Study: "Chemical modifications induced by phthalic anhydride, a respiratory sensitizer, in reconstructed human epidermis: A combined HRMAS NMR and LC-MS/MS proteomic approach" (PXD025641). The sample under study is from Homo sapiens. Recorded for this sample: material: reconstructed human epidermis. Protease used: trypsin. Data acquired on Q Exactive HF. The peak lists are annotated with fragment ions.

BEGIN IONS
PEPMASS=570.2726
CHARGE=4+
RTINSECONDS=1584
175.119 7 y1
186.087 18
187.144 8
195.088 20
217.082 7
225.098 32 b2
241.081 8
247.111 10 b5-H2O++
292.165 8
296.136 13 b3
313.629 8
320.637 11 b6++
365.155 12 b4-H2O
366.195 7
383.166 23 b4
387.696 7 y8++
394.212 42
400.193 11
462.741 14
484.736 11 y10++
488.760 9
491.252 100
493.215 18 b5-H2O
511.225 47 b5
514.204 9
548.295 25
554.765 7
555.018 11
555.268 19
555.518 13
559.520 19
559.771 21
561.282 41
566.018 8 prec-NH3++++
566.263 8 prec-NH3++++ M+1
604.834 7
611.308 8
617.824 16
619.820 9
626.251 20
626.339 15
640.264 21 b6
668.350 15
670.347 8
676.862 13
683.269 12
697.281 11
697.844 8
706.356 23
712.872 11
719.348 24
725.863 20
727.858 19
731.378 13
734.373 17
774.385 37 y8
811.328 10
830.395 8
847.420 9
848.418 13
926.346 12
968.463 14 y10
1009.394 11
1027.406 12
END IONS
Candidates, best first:
1. HSASQEGQDTIRGHPGSSR(cit)GGR (25%)
Measured neutral mass: 2277.061 Da